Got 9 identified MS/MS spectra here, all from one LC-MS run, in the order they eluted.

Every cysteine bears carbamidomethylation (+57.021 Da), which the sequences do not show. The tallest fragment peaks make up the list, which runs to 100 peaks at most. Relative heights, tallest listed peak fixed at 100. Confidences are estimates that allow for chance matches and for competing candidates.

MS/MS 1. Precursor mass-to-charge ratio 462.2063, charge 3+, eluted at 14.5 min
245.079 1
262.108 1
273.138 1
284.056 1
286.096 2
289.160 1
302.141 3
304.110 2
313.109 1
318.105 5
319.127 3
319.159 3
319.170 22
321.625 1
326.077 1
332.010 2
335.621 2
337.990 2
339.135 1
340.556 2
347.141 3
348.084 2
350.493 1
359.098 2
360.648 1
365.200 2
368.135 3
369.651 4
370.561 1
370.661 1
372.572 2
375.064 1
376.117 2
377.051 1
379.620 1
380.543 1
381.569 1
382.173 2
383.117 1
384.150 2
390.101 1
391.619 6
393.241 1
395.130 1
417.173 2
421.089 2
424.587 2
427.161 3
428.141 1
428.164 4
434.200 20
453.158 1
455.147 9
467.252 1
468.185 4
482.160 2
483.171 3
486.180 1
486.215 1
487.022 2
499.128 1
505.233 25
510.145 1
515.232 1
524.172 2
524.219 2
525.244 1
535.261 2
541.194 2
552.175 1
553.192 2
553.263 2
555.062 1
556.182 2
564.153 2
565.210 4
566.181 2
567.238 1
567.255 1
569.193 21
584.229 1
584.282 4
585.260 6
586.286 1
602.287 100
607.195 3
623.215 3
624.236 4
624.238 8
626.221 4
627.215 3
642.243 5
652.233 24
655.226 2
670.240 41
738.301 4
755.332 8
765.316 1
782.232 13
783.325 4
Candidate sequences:
1) SDDHNTIPADGSR - 99%
Modified residues: none
Mass error: -3.2 ppm
Intensity explained: 63%
Bonds covered: 7 of 12
Residues the ladder does not order: S1-H4, G11-R13
Fragment ions:
- y3-17, 302.141
- y3, 319.170
- b6^2, 335.621
- y4-17, 417.173
- y4, 434.200
- b4, 455.147
- internal-DHNT, 468.185
- internal-DDHN, 482.160
- y5, 505.233
- a5, 541.194
- b5-17, 552.175
- b5, 569.193
- y6-18, 584.282
- y6-17, 585.260
- y6, 602.287
- a6, 642.243
- b6-18, 652.233
- b6, 670.240
- a7, 755.332
- b7-18, 765.316
- b7, 783.325

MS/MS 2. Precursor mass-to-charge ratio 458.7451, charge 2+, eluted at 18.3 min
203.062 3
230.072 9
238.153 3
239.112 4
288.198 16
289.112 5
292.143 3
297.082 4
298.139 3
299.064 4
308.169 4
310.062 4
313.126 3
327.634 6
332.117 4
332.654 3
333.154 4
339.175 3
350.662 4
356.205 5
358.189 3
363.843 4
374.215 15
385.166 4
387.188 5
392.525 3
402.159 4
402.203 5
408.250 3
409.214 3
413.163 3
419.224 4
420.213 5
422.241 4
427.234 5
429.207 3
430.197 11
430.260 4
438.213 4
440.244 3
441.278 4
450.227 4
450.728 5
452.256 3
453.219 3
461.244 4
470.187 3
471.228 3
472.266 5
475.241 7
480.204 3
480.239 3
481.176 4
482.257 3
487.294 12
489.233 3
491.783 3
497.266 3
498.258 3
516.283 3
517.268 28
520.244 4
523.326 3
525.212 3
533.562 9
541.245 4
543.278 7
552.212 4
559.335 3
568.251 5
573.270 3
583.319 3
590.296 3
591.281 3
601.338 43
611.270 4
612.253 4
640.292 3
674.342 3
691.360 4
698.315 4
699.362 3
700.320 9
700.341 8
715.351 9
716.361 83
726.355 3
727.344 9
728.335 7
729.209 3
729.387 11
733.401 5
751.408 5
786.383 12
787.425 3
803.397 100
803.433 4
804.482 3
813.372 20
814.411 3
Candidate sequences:
1) LSDNLQAR - 99%
Modified residues: none
Mass error: -1.9 ppm
Intensity explained: 42%
Bonds covered: 5 of 7
Residues the ladder does not order: Q6-R8
Fragment ions:
- b3-18, 298.139
- y3-18, 356.205
- y3, 374.215
- y7^2, 402.203
- b4-17, 413.163
- b4, 430.197
- prec-17^2, 450.227
- y4, 487.294
- b5, 543.278
- y5, 601.338
- y6, 716.361
- y7-17, 786.383
- y7, 803.397

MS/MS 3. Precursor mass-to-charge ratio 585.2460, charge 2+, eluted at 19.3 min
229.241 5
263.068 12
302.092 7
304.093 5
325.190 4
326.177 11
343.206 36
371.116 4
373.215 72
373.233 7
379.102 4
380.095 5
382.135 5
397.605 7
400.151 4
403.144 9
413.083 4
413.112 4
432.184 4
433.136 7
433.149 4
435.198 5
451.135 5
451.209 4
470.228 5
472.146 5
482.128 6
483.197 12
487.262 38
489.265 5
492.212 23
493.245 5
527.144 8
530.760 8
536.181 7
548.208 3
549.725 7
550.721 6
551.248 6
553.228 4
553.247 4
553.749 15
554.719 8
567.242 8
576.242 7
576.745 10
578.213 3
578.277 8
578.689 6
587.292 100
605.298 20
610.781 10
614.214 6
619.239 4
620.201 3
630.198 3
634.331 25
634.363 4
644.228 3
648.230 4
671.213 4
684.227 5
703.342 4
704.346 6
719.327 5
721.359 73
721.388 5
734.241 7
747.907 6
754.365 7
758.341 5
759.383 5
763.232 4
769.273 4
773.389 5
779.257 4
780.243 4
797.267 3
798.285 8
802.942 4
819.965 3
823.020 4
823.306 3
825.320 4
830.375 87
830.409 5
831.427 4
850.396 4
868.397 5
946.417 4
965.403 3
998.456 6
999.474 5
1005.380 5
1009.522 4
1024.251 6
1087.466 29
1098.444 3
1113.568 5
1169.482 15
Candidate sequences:
1) ADDM(+15.99)SFNPTR - 99%
Modified residues: oxidation on M4
Mass error: -3.8 ppm
Intensity explained: 32%
Bonds covered: 7 of 9
Residues the ladder does not order: P8-R10
Fragment ions:
- b3, 302.092
- y3, 373.215
- y4-17, 470.228
- y4, 487.262
- y8^2, 492.212
- y9^2, 549.725
- prec-64^2, 553.247
- prec-18^2, 576.242
- prec-17^2, 576.745
- y5, 634.331
- y6-18, 703.342
- y6-17, 704.346
- y6, 721.359
- a7, 769.273
- b7-18, 779.257
- b7-17, 780.243
- b7, 797.267
- y7-18, 850.396
- y7, 868.397
- y8-18, 965.403
- y9, 1098.444
- prec, 1169.482

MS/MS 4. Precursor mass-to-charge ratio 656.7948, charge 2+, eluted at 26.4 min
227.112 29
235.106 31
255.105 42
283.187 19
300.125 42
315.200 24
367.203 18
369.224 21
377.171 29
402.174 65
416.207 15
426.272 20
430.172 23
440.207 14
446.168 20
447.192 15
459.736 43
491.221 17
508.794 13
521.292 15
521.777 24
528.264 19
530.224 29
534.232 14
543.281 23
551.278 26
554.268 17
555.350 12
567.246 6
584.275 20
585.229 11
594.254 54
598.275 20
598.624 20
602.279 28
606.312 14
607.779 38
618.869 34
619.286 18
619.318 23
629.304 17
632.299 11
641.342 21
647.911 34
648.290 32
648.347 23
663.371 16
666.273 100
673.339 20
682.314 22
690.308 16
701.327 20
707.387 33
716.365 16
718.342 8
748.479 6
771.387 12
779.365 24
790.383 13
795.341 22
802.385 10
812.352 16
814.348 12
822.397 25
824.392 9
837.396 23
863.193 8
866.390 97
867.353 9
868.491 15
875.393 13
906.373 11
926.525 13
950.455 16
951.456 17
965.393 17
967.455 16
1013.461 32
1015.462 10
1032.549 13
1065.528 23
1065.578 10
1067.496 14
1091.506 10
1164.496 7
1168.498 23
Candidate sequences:
1) GGNAFSLAAM(+15.99)DDK - 99%
Modified residues: oxidation on M10
Mass error: -1.1 ppm
Intensity explained: 27%
Bonds covered: 6 of 12
Residues the ladder does not order: G1-A4, A9-M10, D11-K13
Fragment ions:
- b4, 300.125
- y3, 377.171
- b5-17, 430.172
- b5, 447.192
- b6, 534.232
- y6-64, 602.279
- y12-18^2, 619.286
- b7-18, 629.304
- prec-17^2, 648.290
- y6, 666.273
- b8-17, 701.327
- b8, 718.342
- b9-18, 771.387
- y7, 779.365
- y8, 866.390
- y9, 1013.461

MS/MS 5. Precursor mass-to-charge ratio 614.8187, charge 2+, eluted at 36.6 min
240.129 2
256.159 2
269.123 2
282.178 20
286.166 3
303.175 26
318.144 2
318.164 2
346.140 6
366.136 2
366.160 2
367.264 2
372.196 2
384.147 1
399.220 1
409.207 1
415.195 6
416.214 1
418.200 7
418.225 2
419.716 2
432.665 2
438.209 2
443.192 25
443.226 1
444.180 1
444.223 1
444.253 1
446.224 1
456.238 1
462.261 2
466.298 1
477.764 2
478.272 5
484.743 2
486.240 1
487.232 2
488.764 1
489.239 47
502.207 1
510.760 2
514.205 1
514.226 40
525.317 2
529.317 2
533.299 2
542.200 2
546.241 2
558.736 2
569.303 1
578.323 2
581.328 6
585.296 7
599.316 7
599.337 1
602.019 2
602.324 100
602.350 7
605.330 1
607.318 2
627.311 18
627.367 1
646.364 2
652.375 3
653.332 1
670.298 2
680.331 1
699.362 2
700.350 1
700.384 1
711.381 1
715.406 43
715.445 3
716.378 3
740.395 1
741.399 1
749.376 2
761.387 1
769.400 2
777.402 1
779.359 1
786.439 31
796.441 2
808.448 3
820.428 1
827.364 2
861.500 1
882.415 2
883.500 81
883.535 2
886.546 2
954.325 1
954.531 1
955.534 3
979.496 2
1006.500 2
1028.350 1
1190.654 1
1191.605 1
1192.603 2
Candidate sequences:
1) (-17.03)-QYAPAIIADQR - 99%
Modified residues: cyclisation to pyroglutamate on the N-terminus
Mass error: -1.6 ppm
Intensity explained: 77%
Bonds covered: 8 of 10
Residues the ladder does not order: Q1-Y2, Q10-R11
Fragment ions:
- internal-PAI, 282.178
- y2, 303.175
- a3, 318.144
- b3, 346.140
- a4, 415.195
- y3, 418.200
- b4, 443.192
- internal-PAIIA, 466.298
- y9^2, 477.764
- y4, 489.239
- b5, 514.226
- internal-PAIIAD, 581.328
- y5-17, 585.296
- a6, 599.316
- y5, 602.324
- b6, 627.311
- y6, 715.406
- b7, 740.395
- y7, 786.439
- y8, 883.500
- y9, 954.531

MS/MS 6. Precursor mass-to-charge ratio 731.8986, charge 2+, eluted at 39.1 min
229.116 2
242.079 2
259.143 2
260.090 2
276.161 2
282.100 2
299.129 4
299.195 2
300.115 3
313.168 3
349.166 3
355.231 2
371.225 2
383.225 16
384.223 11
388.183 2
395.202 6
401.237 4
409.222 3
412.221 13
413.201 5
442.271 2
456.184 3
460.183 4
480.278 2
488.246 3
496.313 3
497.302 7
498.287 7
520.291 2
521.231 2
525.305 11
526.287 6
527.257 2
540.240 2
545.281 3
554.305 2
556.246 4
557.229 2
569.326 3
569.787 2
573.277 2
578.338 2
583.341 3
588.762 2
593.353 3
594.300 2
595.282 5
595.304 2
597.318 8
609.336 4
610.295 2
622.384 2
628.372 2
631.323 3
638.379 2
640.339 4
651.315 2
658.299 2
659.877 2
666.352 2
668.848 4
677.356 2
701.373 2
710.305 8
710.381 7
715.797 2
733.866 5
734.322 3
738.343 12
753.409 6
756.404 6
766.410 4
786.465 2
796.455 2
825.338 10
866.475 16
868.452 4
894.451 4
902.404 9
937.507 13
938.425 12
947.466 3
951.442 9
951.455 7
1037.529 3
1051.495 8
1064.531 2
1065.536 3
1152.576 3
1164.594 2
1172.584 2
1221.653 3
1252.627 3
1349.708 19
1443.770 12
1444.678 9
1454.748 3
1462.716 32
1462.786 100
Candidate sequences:
1) LPSDLAGVTTIGYR - 99%
Modified residues: none
Mass error: -0.1 ppm
Intensity explained: 35%
Bonds covered: 7 of 13
Residues the ladder does not order: P2-D4, G7-V8, T10-I11, G12-R14
Fragment ions:
- y3, 395.202
- b4, 413.201
- a5, 498.287
- b5, 526.287
- a6, 569.326
- b6, 597.318
- y5, 609.336
- y13-18^2, 666.352
- y6, 710.381
- b8, 753.409
- y8, 866.475
- y9, 937.507
- y13, 1349.708
- prec, 1462.786
Looks chimeric with: SPNIILDDADFSR [z=2] - b5 525.305, y5 595.282, y6 710.305, y7 825.338, y8 938.425, y9 1051.495

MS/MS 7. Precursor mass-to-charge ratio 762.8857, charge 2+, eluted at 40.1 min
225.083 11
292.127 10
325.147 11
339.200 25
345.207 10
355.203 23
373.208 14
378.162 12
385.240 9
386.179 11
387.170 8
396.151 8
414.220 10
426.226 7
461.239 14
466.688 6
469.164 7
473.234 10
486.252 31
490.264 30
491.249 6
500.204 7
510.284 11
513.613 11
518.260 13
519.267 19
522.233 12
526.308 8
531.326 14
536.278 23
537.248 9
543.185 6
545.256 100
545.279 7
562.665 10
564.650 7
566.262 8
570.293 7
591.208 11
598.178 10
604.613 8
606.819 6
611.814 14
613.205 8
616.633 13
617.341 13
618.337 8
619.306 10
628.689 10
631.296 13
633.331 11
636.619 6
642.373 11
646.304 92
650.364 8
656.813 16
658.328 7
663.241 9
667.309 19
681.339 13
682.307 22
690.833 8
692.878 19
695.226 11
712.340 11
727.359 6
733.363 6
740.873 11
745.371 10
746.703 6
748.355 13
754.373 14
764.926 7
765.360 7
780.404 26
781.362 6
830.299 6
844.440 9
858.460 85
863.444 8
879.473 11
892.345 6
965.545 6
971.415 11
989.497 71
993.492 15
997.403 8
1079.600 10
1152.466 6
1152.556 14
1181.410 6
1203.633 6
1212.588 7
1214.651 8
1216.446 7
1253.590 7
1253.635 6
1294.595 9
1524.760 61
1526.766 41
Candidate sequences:
1) TGITYMLVTPADDK - 99%
Modified residues: none
Mass error: +1.8 ppm
Intensity explained: 42%
Bonds covered: 7 of 13
Residues the ladder does not order: T1-I3, P10-K14
Fragment ions:
- b4-18, 355.203
- b4, 373.208
- y9-18^2, 486.252
- b5-18, 518.260
- b5, 536.278
- y5, 545.256
- y6, 646.304
- b6, 667.309
- y7-18, 727.359
- y7, 745.371
- prec-17^2, 754.373
- b7, 780.404
- y8, 858.460
- b8, 879.473
- y9, 989.497
- y10, 1152.556
- y11, 1253.590
- prec, 1524.760

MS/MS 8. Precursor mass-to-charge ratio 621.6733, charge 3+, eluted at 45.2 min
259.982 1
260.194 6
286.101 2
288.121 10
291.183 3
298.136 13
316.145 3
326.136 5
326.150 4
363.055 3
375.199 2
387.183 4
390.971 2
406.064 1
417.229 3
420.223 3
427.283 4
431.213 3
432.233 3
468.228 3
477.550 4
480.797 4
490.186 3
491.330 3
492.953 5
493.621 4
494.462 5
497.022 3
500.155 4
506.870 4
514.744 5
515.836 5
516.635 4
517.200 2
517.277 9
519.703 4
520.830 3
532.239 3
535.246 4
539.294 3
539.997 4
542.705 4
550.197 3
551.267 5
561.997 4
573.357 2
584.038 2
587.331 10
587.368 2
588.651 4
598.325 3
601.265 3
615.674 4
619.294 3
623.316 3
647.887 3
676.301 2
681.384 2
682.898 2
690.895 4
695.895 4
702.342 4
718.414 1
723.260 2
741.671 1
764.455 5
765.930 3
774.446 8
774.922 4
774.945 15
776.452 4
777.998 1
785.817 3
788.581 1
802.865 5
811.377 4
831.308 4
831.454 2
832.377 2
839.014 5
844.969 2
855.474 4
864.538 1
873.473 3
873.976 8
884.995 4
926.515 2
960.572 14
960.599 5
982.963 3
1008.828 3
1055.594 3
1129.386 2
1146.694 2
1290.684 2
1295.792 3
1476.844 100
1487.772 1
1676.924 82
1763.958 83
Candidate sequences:
1) VSEAPSFGKPVLLYDLK - 90%
Modified residues: none
Mass error: -11.2 ppm
Intensity explained: 61%
Bonds covered: 8 of 16
Residues the ladder does not order: P5-F7, G8-K9, P10-V11, L12-D15, L16-K17
Fragment ions:
- y2, 260.194
- internal-SEA, 288.121
- b3-18, 298.136
- b3, 316.145
- b4, 387.183
- internal-SFGK, 420.223
- y8^2, 480.797
- y14^3, 516.635
- internal-PSFGK, 517.277
- y10^2, 573.357
- b12-17^2, 598.325
- prec-18^3, 615.674
- y12-18^2, 681.384
- y6, 764.455
- y14-17^2, 765.930
- y14^2, 774.446
- y14^2+i, 774.945
- y16-18^2, 873.473
- y16-17^2, 873.976
- y8, 960.572
- y13, 1476.844
- y15, 1676.924
- y16, 1763.958

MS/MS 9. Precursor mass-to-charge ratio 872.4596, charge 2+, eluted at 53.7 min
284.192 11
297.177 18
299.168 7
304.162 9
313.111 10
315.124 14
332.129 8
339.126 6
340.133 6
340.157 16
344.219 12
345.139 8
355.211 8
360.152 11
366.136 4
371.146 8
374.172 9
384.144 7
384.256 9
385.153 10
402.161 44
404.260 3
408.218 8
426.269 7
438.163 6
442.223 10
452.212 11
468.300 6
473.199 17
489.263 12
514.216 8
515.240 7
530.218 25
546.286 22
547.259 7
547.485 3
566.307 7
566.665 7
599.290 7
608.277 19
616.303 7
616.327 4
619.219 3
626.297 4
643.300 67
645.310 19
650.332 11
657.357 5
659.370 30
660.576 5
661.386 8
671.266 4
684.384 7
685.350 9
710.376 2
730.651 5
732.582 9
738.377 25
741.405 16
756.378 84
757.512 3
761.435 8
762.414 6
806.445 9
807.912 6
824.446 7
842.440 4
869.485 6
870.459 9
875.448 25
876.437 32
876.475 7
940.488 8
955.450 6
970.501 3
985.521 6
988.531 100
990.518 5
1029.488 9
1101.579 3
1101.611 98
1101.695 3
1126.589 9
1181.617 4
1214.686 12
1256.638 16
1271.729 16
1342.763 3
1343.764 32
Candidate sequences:
1) GADSAAGLIIDTIGGDGLK - 99%
Modified residues: none
Mass error: -0.2 ppm
Intensity explained: 51%
Bonds covered: 9 of 18
Residues the ladder does not order: G1-A5, D11-T12, G15-K19
Fragment ions:
- b4-18, 313.111
- internal-ADSA, 345.139
- b5-18, 384.144
- b5, 402.161
- b6, 473.199
- y5, 489.263
- b7, 530.218
- y6, 546.286
- b8, 643.300
- y7, 659.370
- b9-18, 738.377
- b9, 756.378
- b10, 869.485
- y9, 875.448
- y10-18, 970.501
- y10, 988.531
- y11, 1101.611
- y12, 1214.686
- y13, 1271.729
- y14, 1342.763

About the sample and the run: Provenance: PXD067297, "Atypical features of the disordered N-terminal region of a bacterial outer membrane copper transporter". Sample species: Caulobacter vibrioides NA1000. Peptides were generated by digestion with trypsin. Instrument = timsTOF Pro.